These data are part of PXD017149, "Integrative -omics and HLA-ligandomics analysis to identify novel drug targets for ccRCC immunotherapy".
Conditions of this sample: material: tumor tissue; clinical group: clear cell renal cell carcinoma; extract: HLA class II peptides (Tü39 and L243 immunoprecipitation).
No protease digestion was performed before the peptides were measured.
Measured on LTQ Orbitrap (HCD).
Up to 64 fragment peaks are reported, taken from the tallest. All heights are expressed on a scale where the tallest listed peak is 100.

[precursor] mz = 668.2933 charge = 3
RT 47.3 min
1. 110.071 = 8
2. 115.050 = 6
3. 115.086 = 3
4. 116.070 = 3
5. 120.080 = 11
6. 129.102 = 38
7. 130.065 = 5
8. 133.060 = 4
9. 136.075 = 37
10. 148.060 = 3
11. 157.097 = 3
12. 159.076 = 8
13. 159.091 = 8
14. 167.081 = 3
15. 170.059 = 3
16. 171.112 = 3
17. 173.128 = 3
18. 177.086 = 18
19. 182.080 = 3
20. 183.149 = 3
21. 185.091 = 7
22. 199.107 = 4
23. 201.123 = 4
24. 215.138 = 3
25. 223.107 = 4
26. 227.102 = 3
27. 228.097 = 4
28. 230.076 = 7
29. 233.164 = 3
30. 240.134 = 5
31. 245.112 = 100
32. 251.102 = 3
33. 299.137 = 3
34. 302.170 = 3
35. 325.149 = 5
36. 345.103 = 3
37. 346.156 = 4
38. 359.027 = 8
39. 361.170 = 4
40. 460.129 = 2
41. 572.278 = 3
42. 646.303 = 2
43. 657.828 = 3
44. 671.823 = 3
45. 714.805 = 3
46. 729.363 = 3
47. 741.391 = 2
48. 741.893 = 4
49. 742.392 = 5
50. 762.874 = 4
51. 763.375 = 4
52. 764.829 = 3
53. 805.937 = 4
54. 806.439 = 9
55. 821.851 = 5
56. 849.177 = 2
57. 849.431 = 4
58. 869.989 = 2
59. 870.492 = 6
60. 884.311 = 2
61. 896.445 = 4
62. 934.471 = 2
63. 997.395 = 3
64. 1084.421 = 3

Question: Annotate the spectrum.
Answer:
177.086	y2
361.170	y4
115.050	b2
230.076	b3
345.103	b4
460.129	b5
884.311	b8
997.395	b9
1084.421	b10
714.805	b13^2
821.851	b15^2
159.076	y2-18
110.071	immonium H
159.091	immonium W

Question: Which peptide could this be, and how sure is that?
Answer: GGDDDWTHLSSKEVDPSTG
Confidence: 99%

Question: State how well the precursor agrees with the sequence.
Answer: The calculated value is m/z 668.2923, and the resulting error is +1.4 ppm.

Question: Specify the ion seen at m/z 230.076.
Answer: Peak m/z 230.076 -> b3: the first 3 residues (GGD), charge 1+.

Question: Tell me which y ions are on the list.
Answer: y2 and y4.